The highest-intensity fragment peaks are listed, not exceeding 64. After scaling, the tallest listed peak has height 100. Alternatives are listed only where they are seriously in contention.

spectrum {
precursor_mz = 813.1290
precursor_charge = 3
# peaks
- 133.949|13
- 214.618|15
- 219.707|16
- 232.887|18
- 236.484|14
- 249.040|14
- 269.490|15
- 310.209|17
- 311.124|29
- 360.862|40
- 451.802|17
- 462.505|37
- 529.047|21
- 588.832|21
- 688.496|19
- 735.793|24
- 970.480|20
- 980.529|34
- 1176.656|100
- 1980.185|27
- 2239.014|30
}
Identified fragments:
y10 980.529
y12 +PV 1176.656
y12^2 588.832
Candidate sequences:
#1 SLPVLSAPAGASPLPVSSFASAALVK: 60%
Neutral mass: 2436.365 Da

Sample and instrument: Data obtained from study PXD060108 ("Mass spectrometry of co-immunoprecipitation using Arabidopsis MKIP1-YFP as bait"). Derived from Arabidopsis thaliana. The sample: strain: Col-0; extract: anti-YFP co-immunoprecipitate. Digestion of the proteins employed trypsin. Data acquired on Q Exactive. Processing: isotope clusters collapsed and converted to charge 1; other peaks left as measured.